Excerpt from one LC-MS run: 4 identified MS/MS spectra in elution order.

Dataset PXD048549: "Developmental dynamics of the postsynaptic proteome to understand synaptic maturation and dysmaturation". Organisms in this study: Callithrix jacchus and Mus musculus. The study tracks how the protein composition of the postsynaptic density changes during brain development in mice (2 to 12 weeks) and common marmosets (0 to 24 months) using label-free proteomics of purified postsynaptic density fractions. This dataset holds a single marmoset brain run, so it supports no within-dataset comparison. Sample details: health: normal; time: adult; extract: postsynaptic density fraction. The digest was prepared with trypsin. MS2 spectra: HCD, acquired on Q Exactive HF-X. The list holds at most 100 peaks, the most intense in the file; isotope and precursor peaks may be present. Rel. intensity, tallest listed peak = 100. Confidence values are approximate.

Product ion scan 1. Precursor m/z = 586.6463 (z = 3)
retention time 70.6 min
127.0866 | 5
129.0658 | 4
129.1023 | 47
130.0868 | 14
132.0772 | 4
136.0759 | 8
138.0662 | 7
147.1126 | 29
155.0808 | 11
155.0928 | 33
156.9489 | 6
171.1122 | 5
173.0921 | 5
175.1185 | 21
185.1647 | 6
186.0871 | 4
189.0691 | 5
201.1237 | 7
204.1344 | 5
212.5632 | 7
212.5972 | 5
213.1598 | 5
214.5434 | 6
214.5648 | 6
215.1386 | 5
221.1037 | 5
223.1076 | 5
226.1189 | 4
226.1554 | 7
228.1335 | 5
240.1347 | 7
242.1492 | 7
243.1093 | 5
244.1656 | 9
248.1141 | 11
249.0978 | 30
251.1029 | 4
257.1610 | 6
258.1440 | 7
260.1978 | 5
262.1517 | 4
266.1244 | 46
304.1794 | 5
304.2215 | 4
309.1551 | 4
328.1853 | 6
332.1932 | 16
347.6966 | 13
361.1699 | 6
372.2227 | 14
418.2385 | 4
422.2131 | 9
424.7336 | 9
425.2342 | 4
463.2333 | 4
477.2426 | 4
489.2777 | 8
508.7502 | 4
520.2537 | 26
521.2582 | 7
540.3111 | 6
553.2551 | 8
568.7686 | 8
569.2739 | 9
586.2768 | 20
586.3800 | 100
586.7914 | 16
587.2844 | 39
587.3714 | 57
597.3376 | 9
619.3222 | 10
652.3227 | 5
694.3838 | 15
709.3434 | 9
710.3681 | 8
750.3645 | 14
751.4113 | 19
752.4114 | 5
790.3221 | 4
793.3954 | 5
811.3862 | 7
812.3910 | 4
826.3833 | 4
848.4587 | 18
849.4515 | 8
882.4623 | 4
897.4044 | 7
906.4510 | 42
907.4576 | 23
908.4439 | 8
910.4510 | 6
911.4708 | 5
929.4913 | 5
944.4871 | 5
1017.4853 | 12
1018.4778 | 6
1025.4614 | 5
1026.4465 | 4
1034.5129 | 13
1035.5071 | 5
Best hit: EAGPKPSGSVPGPGPAPGAK [very likely, 90%]
Chemical formula: C77H124N22O25
Calculated monoisotopic mass: 1756.9108 Da
Species: Callithrix jacchus
Residues the ladder does not order: E1-S9, P15-A16, P17-A19
Explained peaks: y1-H2O 129.1023 | y1-NH3 130.0868 | y1 147.1126 | a2 173.0921 | y2-NH3 201.1237 | internal-AGP 226.1189 | y3-H2O 257.1610 | y3-NH3 258.1440 | internal-PGPG 309.1551 | y8 2+ 347.6966 | y4 372.2227 | y10 2+ 424.7336 | y10 2+ iso1 425.2342 | internal-PGPGPA 477.2426 | y6 540.3111 | y7 597.3376 | y8 694.3838 | y9 751.4113 | y9 iso1 752.4114 | b9 811.3862 | b9 iso1 812.3910 | y10 848.4587 | a10 882.4623 | b10 910.4510

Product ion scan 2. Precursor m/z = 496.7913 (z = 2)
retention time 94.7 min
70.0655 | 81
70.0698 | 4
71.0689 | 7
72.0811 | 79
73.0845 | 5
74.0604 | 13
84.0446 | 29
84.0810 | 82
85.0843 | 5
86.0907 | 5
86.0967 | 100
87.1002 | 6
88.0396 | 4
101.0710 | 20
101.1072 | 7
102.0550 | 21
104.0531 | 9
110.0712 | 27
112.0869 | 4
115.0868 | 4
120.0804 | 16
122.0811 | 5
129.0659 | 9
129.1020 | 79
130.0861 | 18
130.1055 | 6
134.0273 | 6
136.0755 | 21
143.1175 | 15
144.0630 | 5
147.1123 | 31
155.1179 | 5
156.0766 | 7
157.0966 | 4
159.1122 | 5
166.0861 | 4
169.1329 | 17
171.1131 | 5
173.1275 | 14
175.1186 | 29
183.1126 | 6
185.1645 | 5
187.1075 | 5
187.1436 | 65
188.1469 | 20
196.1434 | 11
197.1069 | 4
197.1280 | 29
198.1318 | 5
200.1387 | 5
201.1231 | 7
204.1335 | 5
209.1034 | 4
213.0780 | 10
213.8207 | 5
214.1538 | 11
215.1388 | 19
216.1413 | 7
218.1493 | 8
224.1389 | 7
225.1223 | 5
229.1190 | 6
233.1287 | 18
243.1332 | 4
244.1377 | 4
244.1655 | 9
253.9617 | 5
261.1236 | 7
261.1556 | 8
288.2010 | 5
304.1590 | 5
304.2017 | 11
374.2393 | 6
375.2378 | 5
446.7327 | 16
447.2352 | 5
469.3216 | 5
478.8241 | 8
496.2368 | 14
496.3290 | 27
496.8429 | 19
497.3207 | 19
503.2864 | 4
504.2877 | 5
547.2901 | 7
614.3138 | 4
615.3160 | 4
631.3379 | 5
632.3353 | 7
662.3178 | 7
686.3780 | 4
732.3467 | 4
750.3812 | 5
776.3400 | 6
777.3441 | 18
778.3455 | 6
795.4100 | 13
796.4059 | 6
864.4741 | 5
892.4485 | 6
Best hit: KADLVFTAK [near certain, 99%]
Chemical formula: C46H77N11O13
Calculated monoisotopic mass: 991.5702 Da
Species: Callithrix jacchus
Residues the ladder does not order: D3-T7
Explained peaks: Imm-V 72.0811 | Imm-V iso1 73.0845 | Imm-T 74.0604 | Imm-K-NH3 84.0810 | Imm-K-NH3 iso1 85.0843 | Imm-L/I 86.0967 | Imm-L/I iso1 87.1002 | Imm-D 88.0396 | a1 101.1072 | Imm-F 120.0804 | y1-H2O 129.1020 | y1-NH3 130.0861 | y1-H2O iso1 130.1055 | y1 147.1123 | b2-NH3 183.1126 | b2 200.1387 | y2-NH3 201.1231 | y2 218.1493 | y4-NH3 2+ 225.1223 | y8 864.4741

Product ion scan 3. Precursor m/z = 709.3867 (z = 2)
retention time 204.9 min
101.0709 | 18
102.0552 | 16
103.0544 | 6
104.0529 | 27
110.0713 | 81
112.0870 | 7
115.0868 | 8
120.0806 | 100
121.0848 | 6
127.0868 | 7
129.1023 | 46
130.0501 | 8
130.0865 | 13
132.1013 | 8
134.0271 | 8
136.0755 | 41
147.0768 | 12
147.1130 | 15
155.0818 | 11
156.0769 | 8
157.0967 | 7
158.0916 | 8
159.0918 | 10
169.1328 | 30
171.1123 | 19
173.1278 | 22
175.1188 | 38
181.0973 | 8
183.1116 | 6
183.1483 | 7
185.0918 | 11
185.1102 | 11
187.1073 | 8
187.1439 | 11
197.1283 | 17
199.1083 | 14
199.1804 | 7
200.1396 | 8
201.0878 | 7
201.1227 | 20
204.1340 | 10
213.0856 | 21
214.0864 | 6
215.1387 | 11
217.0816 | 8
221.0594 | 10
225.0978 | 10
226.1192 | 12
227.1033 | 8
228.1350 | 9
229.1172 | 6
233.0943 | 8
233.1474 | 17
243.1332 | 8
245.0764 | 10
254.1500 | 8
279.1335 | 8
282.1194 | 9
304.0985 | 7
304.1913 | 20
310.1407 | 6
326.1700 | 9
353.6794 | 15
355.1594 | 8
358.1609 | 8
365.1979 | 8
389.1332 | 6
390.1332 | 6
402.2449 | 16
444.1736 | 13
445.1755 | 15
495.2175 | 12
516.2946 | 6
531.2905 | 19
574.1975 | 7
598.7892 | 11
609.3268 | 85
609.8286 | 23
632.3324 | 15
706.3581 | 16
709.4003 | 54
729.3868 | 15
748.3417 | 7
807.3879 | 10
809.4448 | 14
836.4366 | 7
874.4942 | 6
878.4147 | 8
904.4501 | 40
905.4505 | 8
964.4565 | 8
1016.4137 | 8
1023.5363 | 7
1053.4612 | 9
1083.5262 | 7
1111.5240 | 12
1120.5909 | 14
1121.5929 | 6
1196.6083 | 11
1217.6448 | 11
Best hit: TVPPDVTSLSFVR [very likely, 90%]
Chemical formula: C64H104N16O20
Calculated monoisotopic mass: 1416.7613 Da
Species: Callithrix jacchus
Residues the ladder does not order: T1-V2, D5-V6, T7-V12
Explained peaks: Imm-R-NH3 112.0870 | Imm-F 120.0806 | Imm-F iso1 121.0848 | y1-NH3 158.0916 | a2 173.1278 | y1 175.1188 | b2-H2O 183.1116 | b2 201.1227 | b6 609.3268 | y7 809.4448 | y9 1023.5363 | y10 1120.5909 | y10 iso1 1121.5929 | y11 1217.6448

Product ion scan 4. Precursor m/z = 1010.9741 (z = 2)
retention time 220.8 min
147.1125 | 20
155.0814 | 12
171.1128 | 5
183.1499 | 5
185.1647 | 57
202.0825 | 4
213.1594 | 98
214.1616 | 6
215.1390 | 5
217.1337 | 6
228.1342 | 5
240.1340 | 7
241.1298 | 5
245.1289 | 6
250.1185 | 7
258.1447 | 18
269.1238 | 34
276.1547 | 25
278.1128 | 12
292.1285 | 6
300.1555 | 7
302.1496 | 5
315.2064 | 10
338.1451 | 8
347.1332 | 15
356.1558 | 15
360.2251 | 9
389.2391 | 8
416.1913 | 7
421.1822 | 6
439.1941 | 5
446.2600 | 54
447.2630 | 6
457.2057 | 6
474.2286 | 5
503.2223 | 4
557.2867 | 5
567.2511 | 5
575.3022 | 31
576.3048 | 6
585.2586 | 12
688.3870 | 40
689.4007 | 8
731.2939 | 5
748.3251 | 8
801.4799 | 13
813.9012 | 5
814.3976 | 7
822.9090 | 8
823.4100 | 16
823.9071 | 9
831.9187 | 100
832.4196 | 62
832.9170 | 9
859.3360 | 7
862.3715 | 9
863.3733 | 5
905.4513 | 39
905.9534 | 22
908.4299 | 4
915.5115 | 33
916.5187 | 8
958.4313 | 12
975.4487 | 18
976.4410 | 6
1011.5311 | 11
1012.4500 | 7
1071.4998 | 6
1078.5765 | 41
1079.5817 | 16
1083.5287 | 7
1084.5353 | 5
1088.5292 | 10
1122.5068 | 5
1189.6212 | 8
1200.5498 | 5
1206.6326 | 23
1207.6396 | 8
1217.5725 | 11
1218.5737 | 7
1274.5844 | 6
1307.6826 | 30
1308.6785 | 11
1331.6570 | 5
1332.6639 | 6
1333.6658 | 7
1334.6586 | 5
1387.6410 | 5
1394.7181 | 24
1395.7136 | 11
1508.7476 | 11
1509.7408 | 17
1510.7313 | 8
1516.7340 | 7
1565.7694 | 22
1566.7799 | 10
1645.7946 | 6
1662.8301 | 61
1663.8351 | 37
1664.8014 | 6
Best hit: NYSFPLNNLVC[+58.0055]SYDSVK [very likely, 90%]
Chemical formula: C90H133N21O30S
Calculated monoisotopic mass: 2019.9248 Da
Species: Callithrix jacchus
Residues the ladder does not order: N1-Y2, S3-F4, P5-N8, C11-V16
Explained peaks: y1 147.1125 | a2 250.1185 | b2 278.1128 | y3-H2O 315.2064 | b3-H2O 347.1332 | y7 859.3360 | y8 958.4313 | y9 1071.4998 | y13 1509.7408 | y13 iso1 1510.7313
Likely co-fragmented peptide: VLFPGNSTQYNILEGLEK (2+), giving b2 213.1594 | y2 276.1547 | b3 360.2251 | y3 389.2391 | y4 446.2600 | y5 575.3022 | y6 688.3870 | y8 915.5115 | y9 1078.5765 | y10 1206.6326 | y11 1307.6826 | y12 1394.7181 | y13 1508.7476 | y14 1565.7694 | y15 1662.8301